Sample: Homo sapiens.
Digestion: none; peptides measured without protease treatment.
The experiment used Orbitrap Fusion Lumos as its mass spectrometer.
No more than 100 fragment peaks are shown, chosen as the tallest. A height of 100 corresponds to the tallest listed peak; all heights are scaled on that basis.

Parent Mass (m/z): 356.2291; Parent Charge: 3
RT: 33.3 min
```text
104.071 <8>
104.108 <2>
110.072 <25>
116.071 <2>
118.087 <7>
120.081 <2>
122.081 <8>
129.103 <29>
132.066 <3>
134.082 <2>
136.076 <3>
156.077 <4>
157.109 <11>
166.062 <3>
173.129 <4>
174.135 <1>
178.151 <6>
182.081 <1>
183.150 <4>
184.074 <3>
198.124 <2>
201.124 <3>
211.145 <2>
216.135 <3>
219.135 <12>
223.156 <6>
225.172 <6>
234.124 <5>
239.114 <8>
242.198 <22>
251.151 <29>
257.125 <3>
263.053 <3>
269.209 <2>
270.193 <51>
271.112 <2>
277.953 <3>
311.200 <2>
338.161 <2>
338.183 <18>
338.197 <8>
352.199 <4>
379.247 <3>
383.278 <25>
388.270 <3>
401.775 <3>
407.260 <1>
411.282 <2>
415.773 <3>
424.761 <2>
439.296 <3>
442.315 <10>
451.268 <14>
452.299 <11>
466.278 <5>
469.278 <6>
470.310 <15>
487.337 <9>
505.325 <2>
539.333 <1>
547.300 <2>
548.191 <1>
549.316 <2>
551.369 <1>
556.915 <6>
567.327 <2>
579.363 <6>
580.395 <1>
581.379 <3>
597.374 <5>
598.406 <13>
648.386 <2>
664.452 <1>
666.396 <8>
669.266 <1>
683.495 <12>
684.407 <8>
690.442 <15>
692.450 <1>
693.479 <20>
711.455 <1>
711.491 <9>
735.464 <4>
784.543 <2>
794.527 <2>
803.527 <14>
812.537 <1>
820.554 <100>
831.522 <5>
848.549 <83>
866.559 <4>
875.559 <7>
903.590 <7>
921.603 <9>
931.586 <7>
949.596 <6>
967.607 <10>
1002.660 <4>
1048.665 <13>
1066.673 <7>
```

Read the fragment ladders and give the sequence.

With a charge of 3+, the precursor at m/z 356.2291 amounts to 1065.665 Da as a neutral molecule.

y ions: C-terminus first, starting mass water plus a proton (19.018):
y1 118.087: +99.069 = V
y2 219.135: +101.048 = T
y4 469.278: +250.143 = tentatively H + L/I, order unknown
y5 597.374: +128.096 = K
y6 684.407: +87.033 = S
Last y ion to MH+: 382.27 = an unresolved gap

With a proton (1.007) as the starting point, the b ladder from the N-terminus reads:
b2 270.193: +269.186 = tentatively L/I + R, order unknown
b3 383.278: +113.085 = L/I
b4 470.310: +87.032 = S
b5 598.406: +128.096 = K
b6 711.491: +113.085 = L/I
b7 848.549: +137.058 = H
b8 949.596: +101.047 = T
Remaining mass between the last b ion and MH+ - H2O: 99.07 = V

The steps fix (269.186 Da)LSKLHTV, where a mass stands for residues that they leave open. L is written for L/I.

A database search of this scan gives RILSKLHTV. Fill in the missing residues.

Gap 269.186 -> RI (269.185)
Whole peptide: calculated 1065.666 Da, measured 1065.665.

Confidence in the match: 99%
Ion assignments: a7 820.554; b7 848.549; b2 270.193; internal-LH 251.151; H immonium 110.072; b3 383.278; a2 242.198; b6-H2O 693.479; y3-H2O 338.183; b4 470.310; y4-H2O 451.268; b5 598.406; a6 683.495; y2 219.135; b4-H2O 452.299; a4 442.315; b6 711.491; a8 921.603; y6-H2O 666.396; y6 684.407; internal-HT 239.114; y1 118.087; b8-H2O 931.586; prec 1066.673; y5-H2O 579.363; internal-LH-CO 223.156; y4 469.278; b8 949.596; y5 597.374; b7-NH3 831.522; internal-SKLH 466.278; internal-LHT 352.199; b7-H2O++ 415.773; y2-H2O 201.124; b5-NH3 581.379; internal-KLH 379.247; internal-SK 216.135; internal-SK-H2O 198.124; b5-H2O 580.395